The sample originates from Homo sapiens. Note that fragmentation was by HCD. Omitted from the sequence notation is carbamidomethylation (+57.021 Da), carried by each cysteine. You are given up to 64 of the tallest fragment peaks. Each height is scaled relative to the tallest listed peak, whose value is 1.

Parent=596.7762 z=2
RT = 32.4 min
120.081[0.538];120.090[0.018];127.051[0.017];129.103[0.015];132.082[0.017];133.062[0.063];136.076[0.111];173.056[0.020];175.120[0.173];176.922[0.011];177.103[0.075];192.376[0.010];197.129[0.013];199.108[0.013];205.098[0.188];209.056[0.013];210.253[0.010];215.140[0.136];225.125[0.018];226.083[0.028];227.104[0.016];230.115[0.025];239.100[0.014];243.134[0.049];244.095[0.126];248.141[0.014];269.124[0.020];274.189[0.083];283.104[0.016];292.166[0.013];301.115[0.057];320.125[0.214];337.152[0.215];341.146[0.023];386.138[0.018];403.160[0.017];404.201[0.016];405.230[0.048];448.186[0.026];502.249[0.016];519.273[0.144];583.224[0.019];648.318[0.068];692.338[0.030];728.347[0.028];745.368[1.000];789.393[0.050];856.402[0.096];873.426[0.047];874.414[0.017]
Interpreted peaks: 175.12 y1 +R | 274.19 y2 +V | 405.23 y3 +M | 519.27 y4 +N | 648.32 y5 +E | 745.37 y6 +P | 873.43 y7 +Q | 205.10 b2 +FG | 320.13 b3 +D | 448.19 b4 +Q | 502.25 y4-NH3 | 728.35 y6-NH3 | 856.40 y7-NH3 | 177.10 a2 | 173.06 internal-GD | 199.11 internal-PE-CO | 227.10 internal-PE | 244.10 internal-DQ | 301.12 internal-GDQ | 341.15 internal-DQP | 120.08 imm(F)
Best hit: FGDQPENMVR
Assignment confidence: 99%
Alternative assignments: none close
Modified residues: none
Theoretical neutral mass: 1191.5343 Da
Precursor mass error: +3.0 ppm
Explained intensity: 75%
Cleavages seen: 8 of 9
Protein: UDP-glucuronosyltransferase 3A2 (UGT3A2, Q3SY77)
Location: 391-400